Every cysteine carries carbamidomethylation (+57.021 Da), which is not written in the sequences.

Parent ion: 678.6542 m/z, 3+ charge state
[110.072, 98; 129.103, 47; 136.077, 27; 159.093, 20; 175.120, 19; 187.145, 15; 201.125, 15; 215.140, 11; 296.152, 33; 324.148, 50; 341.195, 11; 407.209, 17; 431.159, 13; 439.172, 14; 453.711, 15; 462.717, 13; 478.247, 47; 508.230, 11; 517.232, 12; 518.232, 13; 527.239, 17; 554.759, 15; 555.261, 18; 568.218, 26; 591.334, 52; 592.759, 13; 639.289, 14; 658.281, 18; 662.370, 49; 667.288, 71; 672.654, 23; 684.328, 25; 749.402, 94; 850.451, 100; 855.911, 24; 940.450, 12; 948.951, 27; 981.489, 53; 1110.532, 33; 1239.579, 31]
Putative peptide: HWDEVKEEMTSALATMR, 0.99
Modifications: none
Mass error: +3.0 ppm
Share of listed intensity explained: 81%
Source protein: MAP kinase-activated protein kinase 3 (MAPKAPK3, Q16644)
Position in protein: 327-343
Species: Homo sapiens
Precursor neutral mass: 2032.941 Da
Peaks accounted for:
110.072  imm. H
159.093  imm. W
175.120  y1
296.152  a2
324.148  b2
407.209  y3
431.159  WDE internal
439.172  b3
453.711  b7-H2O++
462.717  b7++
478.247  y4
518.232  b8-H2O++
527.239  b8++
568.218  b4
591.334  y5
592.759  b9++
639.289  a5
662.370  y6
667.288  b5
672.654  precursor-H2O+++
749.402  y7
850.451  y8
855.911  y15++
948.951  y16++
981.489  y9
1110.532  y10
1239.579  y11

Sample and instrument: The biological source of the sample is Homo sapiens. These are HCD spectra.